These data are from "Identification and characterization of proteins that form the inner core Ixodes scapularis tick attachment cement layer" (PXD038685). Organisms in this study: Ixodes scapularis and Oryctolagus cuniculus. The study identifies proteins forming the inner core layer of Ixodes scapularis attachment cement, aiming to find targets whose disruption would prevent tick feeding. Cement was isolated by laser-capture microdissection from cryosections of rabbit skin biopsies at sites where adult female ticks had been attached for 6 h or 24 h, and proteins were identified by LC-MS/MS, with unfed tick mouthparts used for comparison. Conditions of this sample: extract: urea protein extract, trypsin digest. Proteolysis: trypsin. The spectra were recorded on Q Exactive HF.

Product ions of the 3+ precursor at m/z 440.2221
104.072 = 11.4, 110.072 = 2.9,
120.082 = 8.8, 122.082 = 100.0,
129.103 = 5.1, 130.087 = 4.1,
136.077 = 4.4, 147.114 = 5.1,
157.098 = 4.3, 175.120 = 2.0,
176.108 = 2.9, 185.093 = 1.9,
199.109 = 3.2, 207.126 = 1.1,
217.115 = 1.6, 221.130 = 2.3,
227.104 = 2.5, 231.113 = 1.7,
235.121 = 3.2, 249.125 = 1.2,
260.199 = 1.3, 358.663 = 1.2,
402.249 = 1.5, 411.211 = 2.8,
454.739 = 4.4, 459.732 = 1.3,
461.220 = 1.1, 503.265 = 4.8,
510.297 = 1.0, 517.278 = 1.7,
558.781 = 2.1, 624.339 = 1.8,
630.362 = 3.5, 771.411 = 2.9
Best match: SPEPHFNSYIK - 99%
Mods: none; Molecular formula: C61H87N15O18; Matched intensity: 29%; Neutral mass: 1317.644 Da
Interpreted peaks: 110.072 immonium H; 120.082 immonium F; 129.103 y1-18; 130.087 y1-17; 136.077 immonium Y; 147.114 y1; 157.098 a2; 185.093 b2; 260.199 y2; 411.211 y10^3; 454.739 y7^2; 461.220 internal PEPH; 503.265 y8^2; 510.297 y4; 558.781 y9-18^2; 624.339 y5; 771.411 y6